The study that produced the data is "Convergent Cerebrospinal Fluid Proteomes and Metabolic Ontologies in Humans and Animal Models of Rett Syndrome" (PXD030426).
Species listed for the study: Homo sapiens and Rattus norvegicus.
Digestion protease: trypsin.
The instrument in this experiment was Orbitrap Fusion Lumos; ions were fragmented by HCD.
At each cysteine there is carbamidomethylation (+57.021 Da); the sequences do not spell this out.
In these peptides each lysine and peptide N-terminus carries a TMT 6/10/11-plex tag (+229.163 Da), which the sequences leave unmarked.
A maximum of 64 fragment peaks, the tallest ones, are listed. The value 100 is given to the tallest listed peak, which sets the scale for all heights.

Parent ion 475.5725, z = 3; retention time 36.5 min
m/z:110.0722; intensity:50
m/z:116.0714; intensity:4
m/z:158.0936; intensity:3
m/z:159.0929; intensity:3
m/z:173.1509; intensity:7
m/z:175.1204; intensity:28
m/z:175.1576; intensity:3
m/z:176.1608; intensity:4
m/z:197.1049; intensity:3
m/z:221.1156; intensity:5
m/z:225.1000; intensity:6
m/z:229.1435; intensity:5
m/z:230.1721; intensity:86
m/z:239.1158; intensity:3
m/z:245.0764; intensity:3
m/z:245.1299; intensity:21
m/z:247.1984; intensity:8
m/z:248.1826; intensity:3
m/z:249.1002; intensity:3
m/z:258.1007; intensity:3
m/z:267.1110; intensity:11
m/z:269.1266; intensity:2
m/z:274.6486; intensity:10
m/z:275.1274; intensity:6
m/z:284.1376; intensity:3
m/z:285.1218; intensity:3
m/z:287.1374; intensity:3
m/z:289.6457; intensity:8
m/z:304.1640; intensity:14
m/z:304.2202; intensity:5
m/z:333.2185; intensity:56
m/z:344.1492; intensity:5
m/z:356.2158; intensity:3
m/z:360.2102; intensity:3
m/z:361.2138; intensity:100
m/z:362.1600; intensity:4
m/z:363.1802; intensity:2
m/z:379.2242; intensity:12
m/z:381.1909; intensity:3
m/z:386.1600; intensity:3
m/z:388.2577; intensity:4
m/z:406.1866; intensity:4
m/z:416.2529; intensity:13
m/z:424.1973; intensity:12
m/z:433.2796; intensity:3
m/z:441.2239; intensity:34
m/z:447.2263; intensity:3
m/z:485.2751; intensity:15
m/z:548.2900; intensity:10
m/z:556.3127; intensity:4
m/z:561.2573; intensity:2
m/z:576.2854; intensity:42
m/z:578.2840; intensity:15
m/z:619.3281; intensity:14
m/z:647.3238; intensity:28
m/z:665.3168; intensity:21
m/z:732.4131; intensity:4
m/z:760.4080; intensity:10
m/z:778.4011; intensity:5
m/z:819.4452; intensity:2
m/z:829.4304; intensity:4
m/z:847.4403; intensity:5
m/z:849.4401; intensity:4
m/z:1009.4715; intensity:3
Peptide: WCALSHHER
Match confidence: confident
Theoretical neutral mass: 1423.6982 Da
Precursor mass error: -1.8 ppm
Explained intensity: 62%
Bond coverage: 8 of 8
Protein: Serotransferrin (TF, P02787)
Location: 363-371
Measured neutral mass: 1423.696 Da
Order taken from the database: none
Marked peaks:
m/z:110.0722; intensity:50; assignment:immonium H
m/z:116.0714; intensity:4; assignment:unassigned
m/z:158.0936; intensity:3; assignment:y1-17
m/z:159.0929; intensity:3; assignment:immonium W
m/z:173.1509; intensity:7; assignment:unassigned
m/z:175.1204; intensity:28; assignment:y1
m/z:175.1576; intensity:3; assignment:unassigned
m/z:176.1608; intensity:4; assignment:unassigned
m/z:197.1049; intensity:3; assignment:int(SH-28)
m/z:221.1156; intensity:5; assignment:y3^2
m/z:225.1000; intensity:6; assignment:int(SH)
m/z:229.1435; intensity:5; assignment:unassigned
m/z:230.1721; intensity:86; assignment:cleaved tag
m/z:239.1158; intensity:3; assignment:int(HE-28)
m/z:245.0764; intensity:3; assignment:unassigned
m/z:245.1299; intensity:21; assignment:unassigned
m/z:247.1984; intensity:8; assignment:unassigned
m/z:248.1826; intensity:3; assignment:unassigned
m/z:249.1002; intensity:3; assignment:int(HE-18)
m/z:258.1007; intensity:3; assignment:unassigned
m/z:267.1110; intensity:11; assignment:int(HE)
m/z:269.1266; intensity:2; assignment:unassigned
m/z:274.6486; intensity:10; assignment:unassigned
m/z:275.1274; intensity:6; assignment:int(HH)
m/z:284.1376; intensity:3; assignment:unassigned
m/z:285.1218; intensity:3; assignment:unassigned
m/z:287.1374; intensity:3; assignment:y2-17
m/z:289.6457; intensity:8; assignment:y4^2
m/z:304.1640; intensity:14; assignment:y2
m/z:304.2202; intensity:5; assignment:unassigned
m/z:333.2185; intensity:56; assignment:unassigned
m/z:344.1492; intensity:5; assignment:int(SHH-18)
m/z:356.2158; intensity:3; assignment:unassigned
m/z:360.2102; intensity:3; assignment:unassigned
m/z:361.2138; intensity:100; assignment:unassigned
m/z:362.1600; intensity:4; assignment:int(SHH)
m/z:363.1802; intensity:2; assignment:unassigned
m/z:379.2242; intensity:12; assignment:unassigned
m/z:381.1909; intensity:3; assignment:y6-17^2
m/z:386.1600; intensity:3; assignment:unassigned
m/z:388.2577; intensity:4; assignment:a1
m/z:406.1866; intensity:4; assignment:unassigned
m/z:416.2529; intensity:13; assignment:b1
m/z:424.1973; intensity:12; assignment:y3-17
m/z:433.2796; intensity:3; assignment:unassigned
m/z:441.2239; intensity:34; assignment:y3
m/z:447.2263; intensity:3; assignment:unassigned
m/z:485.2751; intensity:15; assignment:unassigned
m/z:548.2900; intensity:10; assignment:a2
m/z:556.3127; intensity:4; assignment:unassigned
m/z:561.2573; intensity:2; assignment:y4-17
m/z:576.2854; intensity:42; assignment:b2
m/z:578.2840; intensity:15; assignment:y4
m/z:619.3281; intensity:14; assignment:a3
m/z:647.3238; intensity:28; assignment:b3
m/z:665.3168; intensity:21; assignment:y5
m/z:732.4131; intensity:4; assignment:a4
m/z:760.4080; intensity:10; assignment:b4
m/z:778.4011; intensity:5; assignment:y6
m/z:819.4452; intensity:2; assignment:a5
m/z:829.4304; intensity:4; assignment:b5-18
m/z:847.4403; intensity:5; assignment:b5
m/z:849.4401; intensity:4; assignment:y7
m/z:1009.4715; intensity:3; assignment:y8